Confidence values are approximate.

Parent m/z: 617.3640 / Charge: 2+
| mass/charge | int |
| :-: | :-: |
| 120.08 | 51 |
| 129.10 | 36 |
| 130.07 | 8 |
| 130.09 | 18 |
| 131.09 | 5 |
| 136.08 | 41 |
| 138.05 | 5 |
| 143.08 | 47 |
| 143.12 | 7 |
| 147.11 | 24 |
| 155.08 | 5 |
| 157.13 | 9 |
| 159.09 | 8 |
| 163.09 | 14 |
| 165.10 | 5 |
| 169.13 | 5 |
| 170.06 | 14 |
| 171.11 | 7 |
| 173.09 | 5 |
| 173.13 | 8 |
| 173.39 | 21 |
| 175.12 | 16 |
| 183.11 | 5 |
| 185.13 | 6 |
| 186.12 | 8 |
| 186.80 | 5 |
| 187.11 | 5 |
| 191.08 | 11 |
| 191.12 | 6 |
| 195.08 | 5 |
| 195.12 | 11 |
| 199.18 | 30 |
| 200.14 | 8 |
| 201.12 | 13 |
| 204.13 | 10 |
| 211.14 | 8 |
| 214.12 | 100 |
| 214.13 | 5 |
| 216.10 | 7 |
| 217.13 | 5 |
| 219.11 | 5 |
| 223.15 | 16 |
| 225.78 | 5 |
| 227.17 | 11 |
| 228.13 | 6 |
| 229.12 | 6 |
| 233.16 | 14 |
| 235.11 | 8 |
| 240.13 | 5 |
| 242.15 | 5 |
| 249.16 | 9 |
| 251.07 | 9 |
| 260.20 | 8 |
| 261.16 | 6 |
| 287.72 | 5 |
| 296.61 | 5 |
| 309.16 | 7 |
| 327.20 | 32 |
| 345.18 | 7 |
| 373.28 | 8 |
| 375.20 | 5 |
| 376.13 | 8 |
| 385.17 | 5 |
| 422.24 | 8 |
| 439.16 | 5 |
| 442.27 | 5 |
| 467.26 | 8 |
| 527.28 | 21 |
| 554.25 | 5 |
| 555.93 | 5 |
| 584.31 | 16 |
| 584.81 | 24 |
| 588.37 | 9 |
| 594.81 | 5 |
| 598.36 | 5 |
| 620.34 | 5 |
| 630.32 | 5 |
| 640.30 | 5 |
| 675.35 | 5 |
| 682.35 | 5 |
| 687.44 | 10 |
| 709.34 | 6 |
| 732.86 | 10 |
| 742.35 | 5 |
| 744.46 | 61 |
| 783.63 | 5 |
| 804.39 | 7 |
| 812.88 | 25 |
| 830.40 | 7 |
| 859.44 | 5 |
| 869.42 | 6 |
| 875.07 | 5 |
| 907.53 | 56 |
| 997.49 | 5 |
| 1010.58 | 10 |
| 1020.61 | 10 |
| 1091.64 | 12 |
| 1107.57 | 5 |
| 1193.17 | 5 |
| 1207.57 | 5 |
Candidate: [Carbamyl]-VALYGVNTLIK
Match confidence: 0.90
Alternatives: none
PTMs: carbamylation on the N-terminus | Calculated monoisotopic mass: 1232.7129 Da | Mass error: +0.5 ppm | Backbone bonds with an ion: 9 of 10 | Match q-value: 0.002 | Observed mass: 1232.713 Da
Annotated peaks:
  214.12 b2+
  744.46 y7+
  907.53 y8+
  143.08 b1+
  136.08 immonium Y
  129.10 y1-H2O+
  327.20 b3+
  147.11 y1+
  130.09 y1-NH3+
  1091.64 y10+
  1020.61 y9+
  687.44 y6+
  588.37 y5+
  260.20 y2+
  373.28 y3+
  186.12 a2+
  442.27 internal NTLI

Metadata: Experimental condition: organism: human gut microbiota; material: fecal microbes (stool). Proteins were cut into peptides with trypsin. Peptides were fragmented with HCD and the spectra were recorded on Orbitrap Fusion.